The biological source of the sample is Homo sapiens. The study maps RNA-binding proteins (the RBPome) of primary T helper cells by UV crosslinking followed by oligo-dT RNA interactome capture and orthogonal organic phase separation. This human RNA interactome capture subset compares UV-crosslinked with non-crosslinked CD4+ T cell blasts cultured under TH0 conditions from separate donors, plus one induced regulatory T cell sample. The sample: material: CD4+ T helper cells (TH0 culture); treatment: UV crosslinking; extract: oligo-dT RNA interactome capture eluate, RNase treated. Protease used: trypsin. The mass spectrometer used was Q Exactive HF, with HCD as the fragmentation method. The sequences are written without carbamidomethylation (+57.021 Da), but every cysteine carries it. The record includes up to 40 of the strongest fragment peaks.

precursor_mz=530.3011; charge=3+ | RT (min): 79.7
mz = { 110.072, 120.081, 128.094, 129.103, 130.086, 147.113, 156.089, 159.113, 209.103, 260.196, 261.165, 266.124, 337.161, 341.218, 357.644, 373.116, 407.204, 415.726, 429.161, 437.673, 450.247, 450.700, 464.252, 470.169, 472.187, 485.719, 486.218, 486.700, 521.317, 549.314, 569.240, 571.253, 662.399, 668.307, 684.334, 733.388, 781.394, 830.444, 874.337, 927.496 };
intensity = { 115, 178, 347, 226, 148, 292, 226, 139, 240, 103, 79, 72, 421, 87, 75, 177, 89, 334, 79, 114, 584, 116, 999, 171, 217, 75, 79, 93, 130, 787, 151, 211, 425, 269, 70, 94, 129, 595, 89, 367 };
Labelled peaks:
mz,ion
147.113,y1
260.196,y2
733.388,y6
830.444,y7
415.726,y7 2+
927.496,y8
464.252,y8 2+
209.103,b2
337.161,b3
450.247,b4
549.314,b5
662.399,b6
129.103,y1-H2O
130.086,y1-NH3
521.317,a5
266.124,int. HQ
341.218,int. QLV
373.116,int. PCD
470.169,int. PPCD
472.187,int. PCDV
569.240,int. PPCDV
571.253,int. PCDVV
668.307,int. PPCDVV
684.334,int. PCDVVI
110.072,Imm-H
Ranking:
- AHQLVLPPCDVVIK (confident, 99%)
Mods: only the fixed ones | Elemental formula: C72H121N19O19S | Theoretical neutral mass: 1587.8807 Da | Mass error: +0.5 ppm | Intensity explained: 79% | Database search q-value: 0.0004 | Observed mass: 1587.881 Da | Stretches of unproven order: A1-H2, C9-V12